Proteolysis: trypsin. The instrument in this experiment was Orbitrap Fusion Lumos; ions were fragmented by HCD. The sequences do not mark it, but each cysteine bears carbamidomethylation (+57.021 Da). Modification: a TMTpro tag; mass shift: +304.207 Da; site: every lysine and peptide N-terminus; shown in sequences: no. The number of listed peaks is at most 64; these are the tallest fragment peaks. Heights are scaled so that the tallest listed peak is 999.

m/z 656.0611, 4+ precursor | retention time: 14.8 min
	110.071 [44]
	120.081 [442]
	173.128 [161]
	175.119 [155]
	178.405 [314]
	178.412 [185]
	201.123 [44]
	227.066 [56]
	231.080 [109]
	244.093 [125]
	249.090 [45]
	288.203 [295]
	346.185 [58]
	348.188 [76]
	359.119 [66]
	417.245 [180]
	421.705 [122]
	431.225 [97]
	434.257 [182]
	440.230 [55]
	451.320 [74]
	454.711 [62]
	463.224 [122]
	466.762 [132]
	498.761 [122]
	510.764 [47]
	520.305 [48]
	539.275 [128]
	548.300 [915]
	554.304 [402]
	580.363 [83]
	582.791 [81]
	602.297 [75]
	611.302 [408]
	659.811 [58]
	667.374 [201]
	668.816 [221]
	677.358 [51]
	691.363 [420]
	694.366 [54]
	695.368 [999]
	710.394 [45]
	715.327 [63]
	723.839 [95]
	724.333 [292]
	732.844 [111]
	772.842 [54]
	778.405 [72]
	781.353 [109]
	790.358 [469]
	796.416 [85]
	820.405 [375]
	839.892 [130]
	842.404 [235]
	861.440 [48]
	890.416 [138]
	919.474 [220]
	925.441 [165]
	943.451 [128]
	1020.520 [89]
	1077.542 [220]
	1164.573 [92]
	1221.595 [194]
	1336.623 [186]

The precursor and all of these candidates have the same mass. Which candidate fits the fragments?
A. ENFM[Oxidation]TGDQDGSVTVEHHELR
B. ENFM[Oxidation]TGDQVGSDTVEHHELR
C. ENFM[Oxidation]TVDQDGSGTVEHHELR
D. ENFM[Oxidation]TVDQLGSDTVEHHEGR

The answer is ENFM[Oxidation]TVDQDGSGTVEHHELR, option C. In terms of matched b and y ions, the counts are 17 for A, 17 for B, 27 for C and 12 for D.

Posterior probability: 99%
Peak labels: imm. H 110.071, imm. F 120.081, internal-TV-CO 173.128, y1+ 175.119, internal-TV 201.123, internal-M[Oxidation]T-H2O 231.080, internal-DQ 244.093, internal-M[Oxidation]T 249.090, y2+ 288.203, y5++ 346.185, internal-DQD 359.119, y3+ 417.245, b1+ 434.257, y8++ 510.764, a2+ 520.305, y9++ 539.275, b2+ 548.300, y4+ 554.304, y10++ 582.791, y11-H2O++ 602.297, y11++ 611.302, y12-H2O++ 659.811, a3+ 667.374, y12++ 668.816, b3-H2O+ 677.358, y5+ 691.363, b3+ 695.368, y13-H2O++ 723.839, y13-NH3++ 724.333, y13++ 732.844, b4-CH4SO+ 778.405, y14-H2O++ 781.353, y14++ 790.358, y6+ 820.405, y15++ 839.892, b4+ 842.404, y16++ 890.416, y7+ 919.474, b5-H2O+ 925.441, b5+ 943.451, y8+ 1020.520, y9+ 1077.542, y10+ 1164.573, y11+ 1221.595, y12+ 1336.623